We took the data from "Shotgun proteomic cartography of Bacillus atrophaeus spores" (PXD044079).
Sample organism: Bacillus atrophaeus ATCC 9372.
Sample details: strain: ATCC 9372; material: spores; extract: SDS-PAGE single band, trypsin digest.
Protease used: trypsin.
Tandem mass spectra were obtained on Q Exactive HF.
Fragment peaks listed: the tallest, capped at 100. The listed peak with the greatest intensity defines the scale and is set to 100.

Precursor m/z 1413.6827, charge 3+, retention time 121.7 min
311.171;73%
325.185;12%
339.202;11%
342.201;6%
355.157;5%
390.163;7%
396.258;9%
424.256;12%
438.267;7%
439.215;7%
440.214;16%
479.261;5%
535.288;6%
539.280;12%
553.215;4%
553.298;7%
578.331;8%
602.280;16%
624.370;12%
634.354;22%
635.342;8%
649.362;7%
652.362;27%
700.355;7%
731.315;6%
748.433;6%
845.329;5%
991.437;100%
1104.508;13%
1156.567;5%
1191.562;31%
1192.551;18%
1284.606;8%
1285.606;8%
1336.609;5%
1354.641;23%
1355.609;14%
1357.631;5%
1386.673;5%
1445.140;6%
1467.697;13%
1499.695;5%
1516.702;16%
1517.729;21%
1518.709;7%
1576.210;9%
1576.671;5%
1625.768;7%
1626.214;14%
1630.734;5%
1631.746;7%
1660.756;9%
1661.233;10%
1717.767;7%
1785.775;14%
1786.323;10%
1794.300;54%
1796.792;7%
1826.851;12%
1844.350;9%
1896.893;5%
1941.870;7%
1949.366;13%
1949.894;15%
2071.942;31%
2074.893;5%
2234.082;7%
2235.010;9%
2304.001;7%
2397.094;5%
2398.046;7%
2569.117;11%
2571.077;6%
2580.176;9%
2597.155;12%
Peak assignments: 311.17 is PNV internal, 325.19 is LPN internal, 339.20 is PAVA internal, 342.20 is b3, 355.16 is PEQ internal, 390.16 is PYE internal, 424.26 is VLPN internal, 438.27 is PAVAV internal, 439.22 is y3, 440.21 is YLY internal, 479.26 is PNVPA internal, 535.29 is b5-H2O, 553.30 is b5, 578.33 is PNVPAV internal, 602.28 is y4, 624.37 is a6, 634.35 is b6-H2O, 635.34 is b6-NH3, 652.36 is b6, 731.32 is y5, 845.33 is PYEYYE internal, 991.44 is y7, 1104.51 is y8, 1191.56 is y9, 1336.61 is y10-H2O, 1354.64 is y10, 1386.67 is b25 2+, 1467.70 is y11, 1660.76 is y27 2+, 1717.77 is y13, 2071.94 is y16, 2304.00 is y18, 2569.12 is y20
Candidate: EVLPNVPAVAVFDTAFHQTMPEQSYLYSLPYEYYEK
Probability: 90%
Molecular formula: C199H284N42O59S
Theoretical neutral mass: 4238.0235 Da
Precursor mass error: +0.7 ppm
Bonds covered: 16 of 35
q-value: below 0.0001
Protein: Acetate kinase (ackA, A0ABN3ZCA5)
Location: 134-169
Measured neutral mass: 4238.026 Da
Order not shown by the fragments: E1-L3, P4-N5, P7-V9, A10-F16, H17-Q18, T19-M20, P21-Q23, S24-Y25, P30-Y31, Y34-K36